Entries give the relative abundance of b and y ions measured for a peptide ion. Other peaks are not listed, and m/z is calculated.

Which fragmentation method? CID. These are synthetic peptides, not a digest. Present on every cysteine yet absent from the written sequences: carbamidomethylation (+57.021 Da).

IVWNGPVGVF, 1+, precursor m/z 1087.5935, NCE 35
  (322.176, 1) = y3
  (399.239, 1) = b3
  (421.245, 1) = y4
  (513.282, 2) = b4
  (518.297, 21) = y5
  (570.303, 4) = b5
  (575.319, 33) = y6
  (667.356, 1) = b6
  (689.362, 23) = y7
  (766.425, 16) = b7
  (823.446, 11) = b8
  (875.441, 54) = y8
  (922.515, 100) = b9
  (974.509, 1) = y9

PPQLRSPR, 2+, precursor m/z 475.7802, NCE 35
  (175.119, 12) = y1
  (195.113, 4) = b2
  (258.156, 1) = y4 2+
  (272.172, 11) = y2
  (296.682, 1) = b5 2+
  (314.698, 1) = y5 2+
  (323.171, 6) = b3
  (340.198, 6) = b6 2+
  (359.204, 17) = y3
  (378.727, 21) = y6 2+
  (388.724, 4) = b7 2+
  (427.254, 100) = y7 2+
  (436.255, 8) = b4
  (515.305, 3) = y4
  (592.357, 12) = b5
  (628.389, 5) = y5
  (679.389, 6) = b6
  (756.448, 4) = y6
  (776.441, 7) = b7
  (853.500, 6) = y7

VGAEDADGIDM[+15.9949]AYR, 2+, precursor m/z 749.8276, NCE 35
  (228.134, 2) = b3
  (338.182, 11) = y2
  (357.177, 7) = b4
  (409.219, 14) = y3
  (421.197, 1) = y7 2+
  (472.204, 14) = b5
  (478.711, 1) = y8 2+
  (514.229, 1) = y9 2+
  (543.241, 10) = b6
  (556.255, 20) = y4
  (571.743, 2) = y10 2+
  (636.264, 6) = y11 2+
  (658.268, 37) = b7
  (671.282, 100) = y5
  (700.293, 9) = y13 2+
  (715.289, 4) = b8
  (784.366, 13) = y6
  (828.373, 25) = b9
  (841.387, 86) = y7
  (943.400, 12) = b10
  (956.414, 73) = y8
  (1027.451, 45) = y9
  (1090.436, 5) = b11
  (1142.478, 39) = y10
  (1161.473, 7) = b12
  (1271.521, 7) = y11
  (1324.536, 11) = b13
  (1342.558, 2) = y12
  (1399.579, 2) = y13

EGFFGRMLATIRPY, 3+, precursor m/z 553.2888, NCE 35
  (182.081, 2) = y1
  (187.071, 4) = b2
  (218.121, 1) = y3 2+
  (274.663, 3) = y4 2+
  (279.134, 16) = y2
  (325.187, 25) = y5 2+
  (334.140, 6) = b3
  (347.669, 1) = b6 2+
  (360.706, 17) = y6 2+
  (413.189, 3) = b7 2+
  (417.248, 4) = y7 2+
  (435.235, 43) = y3
  (469.731, 20) = b8 2+
  (481.208, 3) = b4
  (482.768, 6) = y8 2+
  (505.250, 22) = b9 2+
  (538.230, 8) = b5
  (548.319, 16) = y4
  (560.818, 3) = y9 2+
  (589.329, 64) = y10 2+
  (612.316, 3) = b11 2+
  (649.367, 100) = y5
  (662.863, 34) = y11 2+
  (690.366, 13) = b12 2+
  (694.331, 2) = b6
  (720.404, 99) = y6
  (736.398, 9) = y12 2+
  (738.893, 3) = b13 2+
  (764.908, 4) = y13 2+
  (825.371, 1) = b7
  (833.488, 5) = y7
  (938.455, 3) = b8
  (964.528, 1) = y8
  (1009.492, 3) = b9
  (1110.540, 1) = b10